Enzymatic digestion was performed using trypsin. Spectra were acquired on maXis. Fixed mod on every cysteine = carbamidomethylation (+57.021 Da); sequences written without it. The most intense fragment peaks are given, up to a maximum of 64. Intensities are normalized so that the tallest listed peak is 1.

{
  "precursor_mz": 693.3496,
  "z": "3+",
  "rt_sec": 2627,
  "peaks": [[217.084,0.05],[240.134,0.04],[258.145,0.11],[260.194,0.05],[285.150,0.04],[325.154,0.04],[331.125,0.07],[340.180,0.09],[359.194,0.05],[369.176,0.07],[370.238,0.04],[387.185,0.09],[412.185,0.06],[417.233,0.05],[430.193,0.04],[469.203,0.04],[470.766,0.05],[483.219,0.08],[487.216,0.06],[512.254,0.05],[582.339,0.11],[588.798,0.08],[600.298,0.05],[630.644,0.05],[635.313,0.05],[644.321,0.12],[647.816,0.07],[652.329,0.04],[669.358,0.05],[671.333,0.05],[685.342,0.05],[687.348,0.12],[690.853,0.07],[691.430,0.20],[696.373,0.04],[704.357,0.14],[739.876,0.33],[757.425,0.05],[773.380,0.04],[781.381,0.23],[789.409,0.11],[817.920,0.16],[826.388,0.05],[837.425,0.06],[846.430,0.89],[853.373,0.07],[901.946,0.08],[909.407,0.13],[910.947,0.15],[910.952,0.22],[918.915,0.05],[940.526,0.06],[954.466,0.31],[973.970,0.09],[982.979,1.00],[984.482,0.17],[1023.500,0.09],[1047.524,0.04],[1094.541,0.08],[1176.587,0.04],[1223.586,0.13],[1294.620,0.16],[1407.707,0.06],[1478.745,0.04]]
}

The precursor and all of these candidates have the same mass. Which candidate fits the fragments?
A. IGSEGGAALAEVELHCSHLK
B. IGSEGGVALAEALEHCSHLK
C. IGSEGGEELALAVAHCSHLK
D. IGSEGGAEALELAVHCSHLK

B, that is, IGSEGGVALAEALEHCSHLK. How many b and y ions match? 13 for A, 23 for B, 11 for C and 11 for D.

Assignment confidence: confident, 99%
Assigned peaks:
y2 260.194
y5 644.321
y6 781.381
y8 1023.500
y8++ 512.254
y9 1094.541
y10 1223.586
y11 1294.620
y11++ 647.816
y12 1407.707
y12++ 704.357
y13 1478.745
y13++ 739.876
y14++ 789.409
y15++ 817.920
y16++ 846.430
y17++ 910.952
y18++ 954.466
y19++ 982.979
b3 258.145
b4 387.185
b7 600.298
b8 671.333
y16-H2O++ 837.425
y17-H2O++ 901.946
y19-H2O++ 973.970
b3-H2O 240.134
b4-H2O 369.176
b6-H2O 483.219
a4 359.194
prec-H2O+++ 687.348
internal SE 217.084
internal GSEG 331.125